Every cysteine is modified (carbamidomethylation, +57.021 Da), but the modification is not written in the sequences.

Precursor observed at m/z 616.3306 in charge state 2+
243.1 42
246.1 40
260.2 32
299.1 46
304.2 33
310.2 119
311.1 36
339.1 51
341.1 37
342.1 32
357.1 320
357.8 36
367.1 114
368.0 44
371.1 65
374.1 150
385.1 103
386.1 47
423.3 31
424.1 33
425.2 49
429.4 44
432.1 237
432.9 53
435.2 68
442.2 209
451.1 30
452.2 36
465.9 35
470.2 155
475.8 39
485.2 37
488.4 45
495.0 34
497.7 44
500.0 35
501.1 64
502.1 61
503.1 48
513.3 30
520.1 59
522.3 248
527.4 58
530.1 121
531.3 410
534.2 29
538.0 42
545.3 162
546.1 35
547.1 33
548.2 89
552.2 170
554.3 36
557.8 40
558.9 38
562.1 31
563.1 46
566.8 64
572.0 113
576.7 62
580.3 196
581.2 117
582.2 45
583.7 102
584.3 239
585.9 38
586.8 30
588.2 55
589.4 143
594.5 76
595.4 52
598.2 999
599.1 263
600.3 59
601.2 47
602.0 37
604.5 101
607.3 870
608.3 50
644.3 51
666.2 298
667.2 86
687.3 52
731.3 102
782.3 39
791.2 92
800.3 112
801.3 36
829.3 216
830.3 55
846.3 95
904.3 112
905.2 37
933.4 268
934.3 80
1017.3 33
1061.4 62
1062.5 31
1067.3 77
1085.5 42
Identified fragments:
- y(2) +LK, 260.2
- y(4) +N(deam)G, 432.1
- y(5) +I, 545.3
- y(6) +V, 644.3
- y(7) +S, 731.3
- y(8) +D, 846.3
- y(9) +S, 933.4
- y(10) +Q, 1061.4
- y(10)²⁺, 531.3
- b(5), 501.1
- b(6) +S, 588.2
- b(7) +V, 687.3
- b(8) +I, 800.3
- b(11) +N(deam)GL, 1085.5
- y(2)-NH3, 243.1
- y(7)-H2O²⁺, 357.1
- y(8)-NH3, 829.3
- b(8)-H2O, 782.3
- p-H2O²⁺, 607.3
- y(4)+i, 432.9
- y(5)+i, 546.1
- b(8)+i, 801.3
- y(8)-NH3+i, 830.3
- y(9)+i, 934.3
- y(10)+i, 1062.5
Rank 1: VAQSDSVIN(deam)GLK - 95%
Modified residues: deamidation on N9 | Molecular formula: C52H90N14O20 | Precursor error: +0.9 ppm | Share of listed intensity explained: 35% | Bonds covered: 9 of 11 | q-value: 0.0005 | Protein match: Uncharacterized protein YgiM (ygiM, P0ADU0) | Protein positions: 127-138 | Observed mass: 1230.647 Da | Order taken from the database: V1-A2, N9-G10

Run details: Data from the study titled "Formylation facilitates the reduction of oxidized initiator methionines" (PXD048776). The analysed material came from Escherichia coli. The study asks how formylation or acetylation of initiator methionines affects their oxidation and their enzymatic reduction by methionine sulfoxide reductases. These two runs appear to be in vitro assays of a formylated MobB N-terminal substrate reduced by MsrA or by MsrB. Conditions of this sample: method: C18 nanoLC, Orbitrap Fusion Lumos, positive mode, DDA CID. Digestion: trypsin. The fragments were produced by CID. Expect fragment mass errors of up to 0.5 m/z.